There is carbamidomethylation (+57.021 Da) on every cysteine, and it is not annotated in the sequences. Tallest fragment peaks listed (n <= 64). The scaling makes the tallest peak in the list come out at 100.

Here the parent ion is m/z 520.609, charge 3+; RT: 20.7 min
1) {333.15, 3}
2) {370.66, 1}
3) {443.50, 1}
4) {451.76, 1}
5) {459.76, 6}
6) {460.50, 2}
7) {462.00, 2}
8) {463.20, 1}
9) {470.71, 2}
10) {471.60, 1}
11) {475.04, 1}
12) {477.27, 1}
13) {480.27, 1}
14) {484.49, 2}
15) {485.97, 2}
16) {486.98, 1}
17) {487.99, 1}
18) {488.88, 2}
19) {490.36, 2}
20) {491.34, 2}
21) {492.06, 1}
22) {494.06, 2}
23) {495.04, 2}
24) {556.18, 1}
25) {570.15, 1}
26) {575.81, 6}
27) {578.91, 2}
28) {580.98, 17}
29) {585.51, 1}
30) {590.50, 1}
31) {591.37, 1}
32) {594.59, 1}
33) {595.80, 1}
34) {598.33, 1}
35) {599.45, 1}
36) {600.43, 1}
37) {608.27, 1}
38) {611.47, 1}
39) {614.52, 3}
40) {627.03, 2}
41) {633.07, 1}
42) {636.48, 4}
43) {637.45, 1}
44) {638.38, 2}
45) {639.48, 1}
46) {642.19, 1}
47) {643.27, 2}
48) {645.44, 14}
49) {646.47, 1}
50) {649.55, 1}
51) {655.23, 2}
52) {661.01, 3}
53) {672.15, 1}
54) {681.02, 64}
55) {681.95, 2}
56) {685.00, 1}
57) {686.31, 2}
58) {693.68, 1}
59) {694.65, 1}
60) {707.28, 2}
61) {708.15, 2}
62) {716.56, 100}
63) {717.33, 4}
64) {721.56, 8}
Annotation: 333.15 is y3; 459.76 is y8++; 580.98 is y10++; 645.44 is y11++; 681.02 is y12++; 716.56 is y13++
Best hit: KAAELETARQESAR
Probability: 99%
Other contenders: n/a
Calculated monoisotopic mass: 1558.8063 Da
Intensity explained: 66%
Observed mass: 1558.805 Da
Order not shown by the fragments: L5-E6, T7-E11, S12-R14

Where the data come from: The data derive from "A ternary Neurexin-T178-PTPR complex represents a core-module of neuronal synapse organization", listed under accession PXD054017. The study covers Mus musculus and Rattus norvegicus. Recorded for this sample: material: brain membrane fraction; genotype: NRX3 knockout; treatment: affinity purification with anti-NRX3; method: Orbitrap Elite, CID top10. Enzyme: trypsin. Peptides were fragmented with CID. MS2 resolution: low (0.5 m/z tolerance).